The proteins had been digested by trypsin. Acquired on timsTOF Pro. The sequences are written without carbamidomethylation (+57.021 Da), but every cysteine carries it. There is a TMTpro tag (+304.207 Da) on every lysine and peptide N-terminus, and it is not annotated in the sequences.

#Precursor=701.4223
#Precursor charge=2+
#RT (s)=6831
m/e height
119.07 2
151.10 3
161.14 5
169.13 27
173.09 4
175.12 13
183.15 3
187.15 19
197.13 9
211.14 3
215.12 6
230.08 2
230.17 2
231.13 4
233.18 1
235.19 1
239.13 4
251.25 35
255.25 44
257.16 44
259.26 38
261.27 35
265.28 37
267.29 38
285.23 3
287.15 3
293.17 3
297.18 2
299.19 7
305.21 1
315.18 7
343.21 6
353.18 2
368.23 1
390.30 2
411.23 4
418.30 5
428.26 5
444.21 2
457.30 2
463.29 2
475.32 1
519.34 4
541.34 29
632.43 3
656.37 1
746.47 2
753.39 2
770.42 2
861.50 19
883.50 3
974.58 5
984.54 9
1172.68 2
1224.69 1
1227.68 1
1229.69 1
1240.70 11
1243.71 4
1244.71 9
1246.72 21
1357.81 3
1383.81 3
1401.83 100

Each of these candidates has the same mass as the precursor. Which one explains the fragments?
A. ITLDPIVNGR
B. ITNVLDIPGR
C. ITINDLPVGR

C = ITINDLPVGR. The matched b and y ions number 7 for A, 5 for B and 13 for C.

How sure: probable, 85%
Competing matches: ITLNDLPVGR - unlikely, 15%
Peak identities under the best match: 175.12 = y1, 305.21 = whole tag, 390.30 = a1, 411.23 = y4-17, 418.30 = b1, 428.26 = y4, 519.34 = b2, 541.34 = y5, 632.43 = b3, 656.37 = y6, 746.47 = b4, 753.39 = y7-17, 770.42 = y7, 861.50 = b5, 883.50 = y8, 974.58 = b6, 984.54 = y9, 1401.83 = prec